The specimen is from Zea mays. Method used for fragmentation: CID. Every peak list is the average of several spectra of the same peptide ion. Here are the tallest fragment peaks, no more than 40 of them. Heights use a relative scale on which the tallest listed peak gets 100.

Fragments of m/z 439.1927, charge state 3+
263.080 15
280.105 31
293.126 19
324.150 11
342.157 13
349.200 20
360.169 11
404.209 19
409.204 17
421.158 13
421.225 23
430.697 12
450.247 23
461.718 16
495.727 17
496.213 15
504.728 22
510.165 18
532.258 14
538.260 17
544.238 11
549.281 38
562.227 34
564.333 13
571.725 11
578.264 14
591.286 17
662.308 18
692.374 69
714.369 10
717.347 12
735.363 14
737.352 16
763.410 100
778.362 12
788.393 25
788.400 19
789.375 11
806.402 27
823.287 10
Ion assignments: y3 +HHK (421.23), y4 +Q (549.28), y5 +W (735.36), y6 +A (806.40), y8^2+ +SD (504.73), y9^2+ +F (578.26), b4 (510.17), y3-NH3 (404.21), y4-NH3 (532.26), y6-NH3 (789.38), y8-H2O^2+ (495.73), y8-NH3^2+ (496.21), a2 (280.11)
Candidate: C(cam)FSDAWQHHK - 0.99
Mods: carbamidomethylation on C1
Bond coverage: 6 of 9